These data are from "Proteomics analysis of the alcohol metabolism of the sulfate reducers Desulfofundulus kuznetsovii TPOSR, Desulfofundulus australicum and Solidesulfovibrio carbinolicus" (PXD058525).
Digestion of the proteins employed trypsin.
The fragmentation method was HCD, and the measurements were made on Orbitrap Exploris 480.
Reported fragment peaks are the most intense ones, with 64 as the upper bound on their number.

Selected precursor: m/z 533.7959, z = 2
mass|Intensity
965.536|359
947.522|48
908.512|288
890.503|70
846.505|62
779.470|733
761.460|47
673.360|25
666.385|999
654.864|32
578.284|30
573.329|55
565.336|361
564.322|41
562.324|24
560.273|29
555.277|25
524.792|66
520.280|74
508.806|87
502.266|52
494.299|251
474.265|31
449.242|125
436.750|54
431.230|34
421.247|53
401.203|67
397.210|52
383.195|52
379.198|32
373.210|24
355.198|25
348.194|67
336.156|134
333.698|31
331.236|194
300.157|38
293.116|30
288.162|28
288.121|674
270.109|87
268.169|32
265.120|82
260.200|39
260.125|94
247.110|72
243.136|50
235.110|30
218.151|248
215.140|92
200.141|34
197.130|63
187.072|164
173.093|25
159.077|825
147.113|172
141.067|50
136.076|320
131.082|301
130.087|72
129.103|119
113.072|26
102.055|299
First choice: TGELTAYLAK
ID confidence: 99%
Alternative assignments: none found
PTMs: none; Precursor error: +6.2 ppm; Explained intensity: 88%; Bond coverage: 9 of 9; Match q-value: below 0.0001; Measured neutral mass: 1065.577 Da; Order not fixed by the main ion series: none
Fragment annotation: y1 = 147.113; y2 = 218.151; y3 = 331.236; y4 = 494.299; y5 = 565.336; y6 = 666.385; y6^2 = 333.698; y7 = 779.470; y8 = 908.512; y9 = 965.536; b2 = 159.077; b3 = 288.121; b4 = 401.203; y1-H2O = 129.103; y1-NH3 = 130.087; y2-H2O = 200.141; y7-H2O = 761.460; y8-H2O = 890.503; y9-H2O = 947.522; y9-H2O^2 = 474.265; b2-H2O = 141.067; b3-H2O = 270.109; b4-H2O = 383.195; b6-H2O = 555.277; a2 = 131.082; a3 = 260.125; a4 = 373.210; precursor-H2O^2 = 524.792; internal TA = 173.093; internal GE = 187.072; internal LT-H2O = 197.130; internal LT = 215.140; internal AY = 235.110; internal EL = 243.136; internal GEL = 300.157; internal TAY = 336.156; internal AYL = 348.194; internal LTAY = 449.242; imm(E) = 102.055; imm(Y) = 136.076